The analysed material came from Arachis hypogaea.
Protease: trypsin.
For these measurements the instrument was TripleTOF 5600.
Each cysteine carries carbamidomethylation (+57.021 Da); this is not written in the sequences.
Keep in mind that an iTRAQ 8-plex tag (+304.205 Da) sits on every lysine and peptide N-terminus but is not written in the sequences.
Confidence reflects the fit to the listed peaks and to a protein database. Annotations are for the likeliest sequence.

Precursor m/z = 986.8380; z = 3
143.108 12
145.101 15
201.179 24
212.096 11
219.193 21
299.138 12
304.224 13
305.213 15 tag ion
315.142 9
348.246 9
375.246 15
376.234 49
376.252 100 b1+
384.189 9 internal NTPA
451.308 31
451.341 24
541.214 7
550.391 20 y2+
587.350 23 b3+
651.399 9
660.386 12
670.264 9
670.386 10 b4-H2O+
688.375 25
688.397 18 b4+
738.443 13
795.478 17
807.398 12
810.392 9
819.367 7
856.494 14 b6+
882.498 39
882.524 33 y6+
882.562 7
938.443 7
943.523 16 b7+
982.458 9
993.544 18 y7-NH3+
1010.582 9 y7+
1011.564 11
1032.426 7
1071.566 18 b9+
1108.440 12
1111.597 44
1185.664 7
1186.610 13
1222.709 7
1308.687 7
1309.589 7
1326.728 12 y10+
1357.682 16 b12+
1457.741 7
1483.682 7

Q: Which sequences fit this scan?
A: APNTPASGANGDGSMSQTQSGSTVK
Assignment confidence: secure, 99%

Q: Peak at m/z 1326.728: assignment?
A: What appears at m/z 1326.728 is y10+, namely the last 10 residues (SQTQSGSTVK), charge 1+.

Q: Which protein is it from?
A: Protease 1 (P15636, Achromobacter lyticus), residues 287 to 311.

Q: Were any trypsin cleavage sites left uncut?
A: Count: 0.